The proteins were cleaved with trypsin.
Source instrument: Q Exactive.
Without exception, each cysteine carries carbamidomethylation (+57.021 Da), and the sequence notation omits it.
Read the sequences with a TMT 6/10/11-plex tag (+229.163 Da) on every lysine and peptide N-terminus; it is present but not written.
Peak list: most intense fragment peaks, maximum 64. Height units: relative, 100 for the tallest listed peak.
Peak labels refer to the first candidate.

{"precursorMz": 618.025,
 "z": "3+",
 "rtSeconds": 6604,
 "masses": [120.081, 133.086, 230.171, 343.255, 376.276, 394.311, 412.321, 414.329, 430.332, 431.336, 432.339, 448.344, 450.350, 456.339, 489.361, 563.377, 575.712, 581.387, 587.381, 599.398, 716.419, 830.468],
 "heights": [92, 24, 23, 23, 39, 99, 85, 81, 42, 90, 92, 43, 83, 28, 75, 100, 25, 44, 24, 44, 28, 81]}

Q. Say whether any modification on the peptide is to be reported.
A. No, none.

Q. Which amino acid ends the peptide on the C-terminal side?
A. K, that is, lysine.

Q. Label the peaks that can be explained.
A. 120.08 = imm. F, 230.17 = tag ion, 343.26 = b1, 376.28 = y1, 456.34 = b2, 489.36 = y2, 587.38 = b3, 716.42 = b4, 830.47 = b5

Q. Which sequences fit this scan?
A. ILMENELSGFLK
Posterior probability: 99%

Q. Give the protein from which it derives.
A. Protein S100 (s100a10a, Q5XJJ5), residues 36 to 47.